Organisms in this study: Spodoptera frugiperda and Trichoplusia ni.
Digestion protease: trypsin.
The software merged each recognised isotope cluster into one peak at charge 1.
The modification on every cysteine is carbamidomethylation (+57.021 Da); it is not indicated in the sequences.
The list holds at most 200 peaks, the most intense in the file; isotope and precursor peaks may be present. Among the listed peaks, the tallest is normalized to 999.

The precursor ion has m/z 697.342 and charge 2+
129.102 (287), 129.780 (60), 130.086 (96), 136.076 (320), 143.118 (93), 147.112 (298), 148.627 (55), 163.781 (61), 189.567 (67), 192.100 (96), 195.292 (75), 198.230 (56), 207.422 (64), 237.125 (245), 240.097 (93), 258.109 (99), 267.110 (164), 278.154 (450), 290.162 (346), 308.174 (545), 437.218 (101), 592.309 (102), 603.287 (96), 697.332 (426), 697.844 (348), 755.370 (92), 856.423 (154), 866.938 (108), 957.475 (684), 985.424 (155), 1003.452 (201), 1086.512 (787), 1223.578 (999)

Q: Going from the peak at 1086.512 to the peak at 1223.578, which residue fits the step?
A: Between the peaks lies a gap of 137.066, matching histidine (H), for which the residue mass is 137.059.

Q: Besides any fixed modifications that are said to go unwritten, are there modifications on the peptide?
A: No, none.

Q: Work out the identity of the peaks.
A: y1+ +K 147.112 | y2+ +M 278.154 | y5+ +NSI 592.309 | y6+ +Y 755.370 | y7+ +T 856.423 | y8+ +T 957.475 | y9+ +E 1086.512 | y10+ +H 1223.578 | b3+ +GIH 308.174 | b4+ +E 437.218 | b9+ 1003.452 | y1-H2O+ 129.102 | y1-NH3+ 130.086 | y10-H2O++ 603.287 | b3-H2O+ 290.162 | b9-H2O+ 985.424 | a2+ 143.118 | int(HE) 267.110 | Y immonium 136.076

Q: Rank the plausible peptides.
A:
#1 GIHETTYNSIMK [secure]

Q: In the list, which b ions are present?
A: b3, b4 and b9.

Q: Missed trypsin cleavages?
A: None were missed.

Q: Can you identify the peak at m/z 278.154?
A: The ion observed at m/z 278.154 is y2+. It represents the last 2 residues (MK), charge 1+.